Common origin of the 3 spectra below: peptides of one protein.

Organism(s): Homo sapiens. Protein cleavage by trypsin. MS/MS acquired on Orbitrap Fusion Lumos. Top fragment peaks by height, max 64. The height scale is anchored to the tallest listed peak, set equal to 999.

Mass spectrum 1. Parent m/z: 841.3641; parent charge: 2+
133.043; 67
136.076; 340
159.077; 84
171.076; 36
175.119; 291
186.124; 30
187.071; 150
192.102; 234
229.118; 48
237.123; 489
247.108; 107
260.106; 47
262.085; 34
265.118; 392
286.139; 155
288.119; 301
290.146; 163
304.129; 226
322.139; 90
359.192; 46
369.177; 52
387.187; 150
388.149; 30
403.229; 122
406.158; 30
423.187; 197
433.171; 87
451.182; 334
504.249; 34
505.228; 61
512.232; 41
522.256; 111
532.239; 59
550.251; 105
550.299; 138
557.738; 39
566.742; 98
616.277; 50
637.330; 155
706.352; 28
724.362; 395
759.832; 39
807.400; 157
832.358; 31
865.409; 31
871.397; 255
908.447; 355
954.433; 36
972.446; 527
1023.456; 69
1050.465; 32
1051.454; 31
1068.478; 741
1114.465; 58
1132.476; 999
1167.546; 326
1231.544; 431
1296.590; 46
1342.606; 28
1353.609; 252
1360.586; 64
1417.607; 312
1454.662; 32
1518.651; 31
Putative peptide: YTGEVC[Carbamidomethyl]TM[Oxidation]SSFLDR, probability 99%
Identified fragments:
133.043; 67 (Imm-C(cam))
136.076; 340 (Imm-Y)
159.077; 84 (internal-TG)
171.076; 36 (unknown)
175.119; 291 (y1)
186.124; 30 (unknown)
187.071; 150 (internal-GE)
192.102; 234 (unknown)
229.118; 48 (internal-EV)
237.123; 489 (a2)
247.108; 107 (b2-H2O)
260.106; 47 (internal-VC[Carbamidomethyl])
262.085; 34 (internal-C[Carbamidomethyl]T)
265.118; 392 (b2)
286.139; 155 (internal-GEV)
288.119; 301 (internal-TGE)
290.146; 163 (y2)
304.129; 226 (b3-H2O)
322.139; 90 (b3)
359.192; 46 (unknown)
369.177; 52 (unknown)
387.187; 150 (internal-TGEV)
388.149; 30 (unknown)
403.229; 122 (y3)
406.158; 30 (unknown)
423.187; 197 (a4)
433.171; 87 (b4-H2O)
451.182; 334 (b4)
504.249; 34 (unknown)
505.228; 61 (unknown)
512.232; 41 (unknown)
522.256; 111 (a5)
532.239; 59 (b5-H2O)
550.251; 105 (b5)
550.299; 138 (y4)
557.738; 39 (y9-H2O++)
566.742; 98 (y9++)
616.277; 50 (y10++)
637.330; 155 (y5)
706.352; 28 (y6-H2O)
724.362; 395 (y6)
759.832; 39 (y13++)
807.400; 157 (y7-CH4SO)
832.358; 31 (parent-H2O++)
865.409; 31 (unknown)
871.397; 255 (y7)
908.447; 355 (y8-CH4SO)
954.433; 36 (y8-H2O)
972.446; 527 (y8)
1023.456; 69 (unknown)
1050.465; 32 (unknown)
1051.454; 31 (unknown)
1068.478; 741 (y9-CH4SO)
1114.465; 58 (y9-H2O)
1132.476; 999 (y9)
1167.546; 326 (y10-CH4SO)
1231.544; 431 (y10)
1296.590; 46 (y11-CH4SO)
1342.606; 28 (unknown)
1353.609; 252 (y12-CH4SO)
1360.586; 64 (y11)
1417.607; 312 (y12)
1454.662; 32 (y13-CH4SO)
1518.651; 31 (y13)

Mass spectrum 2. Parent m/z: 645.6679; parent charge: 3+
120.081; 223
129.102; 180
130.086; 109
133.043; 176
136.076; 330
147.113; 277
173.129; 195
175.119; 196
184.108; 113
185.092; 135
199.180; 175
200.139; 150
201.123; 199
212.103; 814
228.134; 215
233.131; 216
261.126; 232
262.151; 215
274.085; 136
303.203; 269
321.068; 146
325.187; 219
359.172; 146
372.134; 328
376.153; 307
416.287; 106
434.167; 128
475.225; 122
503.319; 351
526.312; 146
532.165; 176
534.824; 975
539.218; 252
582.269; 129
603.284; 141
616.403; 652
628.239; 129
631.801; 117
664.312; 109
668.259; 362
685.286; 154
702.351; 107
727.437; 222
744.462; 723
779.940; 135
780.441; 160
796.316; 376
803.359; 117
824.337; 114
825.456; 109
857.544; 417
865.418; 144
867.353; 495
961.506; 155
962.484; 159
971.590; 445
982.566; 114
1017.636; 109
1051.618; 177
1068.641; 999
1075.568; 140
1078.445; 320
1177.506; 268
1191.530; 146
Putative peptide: M[Oxidation]LDYEQAPNIQLSIGVK, probability 99%
Identified fragments:
120.081; 223 (unknown)
129.102; 180 (y1-H2O)
130.086; 109 (y1-NH3)
133.043; 176 (unknown)
136.076; 330 (Imm-Y)
147.113; 277 (y1)
173.129; 195 (internal-LS-CO)
175.119; 196 (unknown)
184.108; 113 (internal-PN-CO)
185.092; 135 (unknown)
199.180; 175 (unknown)
200.139; 150 (internal-NI-CO)
201.123; 199 (internal-LS)
212.103; 814 (internal-PN)
228.134; 215 (internal-NI)
233.131; 216 (a2)
261.126; 232 (b2)
262.151; 215 (unknown)
274.085; 136 (unknown)
303.203; 269 (y3)
321.068; 146 (unknown)
325.187; 219 (internal-PNI)
359.172; 146 (unknown)
372.134; 328 (unknown)
376.153; 307 (b3)
416.287; 106 (y4)
434.167; 128 (unknown)
475.225; 122 (unknown)
503.319; 351 (y5)
526.312; 146 (y10-NH3++)
532.165; 176 (unknown)
534.824; 975 (y10++)
539.218; 252 (b4)
582.269; 129 (unknown)
603.284; 141 (unknown)
616.403; 652 (y6)
628.239; 129 (unknown)
631.801; 117 (unknown)
664.312; 109 (unknown)
668.259; 362 (b5)
685.286; 154 (unknown)
702.351; 107 (unknown)
727.437; 222 (y7-NH3)
744.462; 723 (y7)
779.940; 135 (unknown)
780.441; 160 (unknown)
796.316; 376 (b6)
803.359; 117 (b7-CH4SO)
824.337; 114 (unknown)
825.456; 109 (unknown)
857.544; 417 (y8)
865.418; 144 (unknown)
867.353; 495 (b7)
961.506; 155 (unknown)
962.484; 159 (unknown)
971.590; 445 (y9)
982.566; 114 (unknown)
1017.636; 109 (unknown)
1051.618; 177 (y10-NH3)
1068.641; 999 (y10)
1075.568; 140 (unknown)
1078.445; 320 (b9)
1177.506; 268 (unknown)
1191.530; 146 (b10)

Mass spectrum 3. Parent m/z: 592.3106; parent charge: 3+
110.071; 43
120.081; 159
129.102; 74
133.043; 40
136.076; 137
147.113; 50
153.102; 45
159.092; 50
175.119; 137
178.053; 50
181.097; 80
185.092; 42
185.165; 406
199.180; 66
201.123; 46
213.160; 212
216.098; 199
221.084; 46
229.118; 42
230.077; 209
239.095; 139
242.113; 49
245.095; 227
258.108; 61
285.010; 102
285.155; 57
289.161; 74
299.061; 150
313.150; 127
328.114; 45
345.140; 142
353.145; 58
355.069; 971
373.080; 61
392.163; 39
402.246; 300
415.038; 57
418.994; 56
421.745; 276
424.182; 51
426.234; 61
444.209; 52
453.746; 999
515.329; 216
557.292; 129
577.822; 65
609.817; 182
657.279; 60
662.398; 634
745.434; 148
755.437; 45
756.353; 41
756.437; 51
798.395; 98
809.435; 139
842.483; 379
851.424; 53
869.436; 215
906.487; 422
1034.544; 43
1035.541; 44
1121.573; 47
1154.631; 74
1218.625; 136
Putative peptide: IVSQEPSGAPM[Oxidation]FILNR, probability 99%
Identified fragments:
110.071; 43 (unknown)
120.081; 159 (Imm-F)
129.102; 74 (unknown)
133.043; 40 (unknown)
136.076; 137 (unknown)
147.113; 50 (unknown)
153.102; 45 (unknown)
159.092; 50 (unknown)
175.119; 137 (y1)
178.053; 50 (unknown)
181.097; 80 (unknown)
185.092; 42 (internal-PS)
185.165; 406 (a2)
199.180; 66 (unknown)
201.123; 46 (unknown)
213.160; 212 (b2)
216.098; 199 (internal-SQ)
221.084; 46 (unknown)
229.118; 42 (unknown)
230.077; 209 (unknown)
239.095; 139 (unknown)
242.113; 49 (internal-PSG)
245.095; 227 (internal-PM[Oxidation])
258.108; 61 (internal-QE)
285.010; 102 (unknown)
285.155; 57 (unknown)
289.161; 74 (y2)
299.061; 150 (unknown)
313.150; 127 (internal-PSGA)
328.114; 45 (unknown)
345.140; 142 (internal-SQE)
353.145; 58 (unknown)
355.069; 971 (unknown)
373.080; 61 (unknown)
392.163; 39 (internal-PM[Oxidation]F)
402.246; 300 (y3)
415.038; 57 (unknown)
418.994; 56 (unknown)
421.745; 276 (y7-CH4SO++)
424.182; 51 (unknown)
426.234; 61 (unknown)
444.209; 52 (internal-VSQE)
453.746; 999 (y7++)
515.329; 216 (y4)
557.292; 129 (b5)
577.822; 65 (y11-CH4SO++)
609.817; 182 (y11++)
657.279; 60 (unknown)
662.398; 634 (y5)
745.434; 148 (y6-CH4SO)
755.437; 45 (unknown)
756.353; 41 (unknown)
756.437; 51 (unknown)
798.395; 98 (b8)
809.435; 139 (y6)
842.483; 379 (y7-CH4SO)
851.424; 53 (b9-H2O)
869.436; 215 (b9)
906.487; 422 (y7)
1034.544; 43 (y9)
1035.541; 44 (y9 iso1)
1121.573; 47 (y10)
1154.631; 74 (y11-CH4SO)
1218.625; 136 (y11)

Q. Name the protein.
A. Desmoglein-4 (DSG4, Q86SJ6).

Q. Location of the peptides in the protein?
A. IVSQEPSGAPMFILNR (198-213), YTGEVCTMSSFLDR (214-227), MLDYEQAPNIQLSIGVK (336-352).

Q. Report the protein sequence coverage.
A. Residue count: 47 covered of 1040 total (5%).